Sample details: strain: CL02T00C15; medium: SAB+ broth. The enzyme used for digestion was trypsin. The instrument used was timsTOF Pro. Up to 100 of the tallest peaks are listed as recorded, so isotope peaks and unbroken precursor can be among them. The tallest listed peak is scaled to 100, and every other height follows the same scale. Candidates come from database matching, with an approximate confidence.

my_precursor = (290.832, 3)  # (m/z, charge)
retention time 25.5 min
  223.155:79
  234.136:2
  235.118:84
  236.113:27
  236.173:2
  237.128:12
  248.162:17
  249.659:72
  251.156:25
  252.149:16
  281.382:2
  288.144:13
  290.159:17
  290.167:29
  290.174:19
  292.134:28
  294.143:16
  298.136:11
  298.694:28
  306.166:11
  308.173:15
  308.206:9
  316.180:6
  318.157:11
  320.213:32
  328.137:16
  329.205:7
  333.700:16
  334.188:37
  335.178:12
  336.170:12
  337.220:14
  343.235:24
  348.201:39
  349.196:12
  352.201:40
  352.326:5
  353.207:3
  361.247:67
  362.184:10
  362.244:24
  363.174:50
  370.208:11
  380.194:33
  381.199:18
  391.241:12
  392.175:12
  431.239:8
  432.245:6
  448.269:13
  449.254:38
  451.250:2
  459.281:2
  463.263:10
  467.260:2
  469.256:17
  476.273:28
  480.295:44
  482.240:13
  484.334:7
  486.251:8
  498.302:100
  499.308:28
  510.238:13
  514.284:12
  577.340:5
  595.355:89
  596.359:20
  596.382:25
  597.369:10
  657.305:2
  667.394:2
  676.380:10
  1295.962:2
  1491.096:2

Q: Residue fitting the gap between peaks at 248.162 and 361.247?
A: gap=113.085; residue=leucine or isoleucine (L/I); residue mass=113.084

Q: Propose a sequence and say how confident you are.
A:
1. FGAPHITK (0.98)

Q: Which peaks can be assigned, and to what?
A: [(498.302, "y4"), (595.355, "y5"), (249.659, "y4^2"), (361.247, "y3"), (363.174, "internal GAPH"), (480.295, "y4-H2O"), (348.201, "internal PHI"), (499.308, "y4 M+1"), (343.235, "y3-H2O"), (596.359, "y5 M+1"), (248.162, "y2"), (333.700, "y6^2"), (510.238, "b5"), (577.340, "y5-H2O")]

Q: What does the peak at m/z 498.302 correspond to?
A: The ion at m/z 498.302 is y4, corresponding to the last 4 residues (HITK), charge 1+.

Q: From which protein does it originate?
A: Chaperonin GroEL (groL, A0AA95HUB2), residues 43 to 50.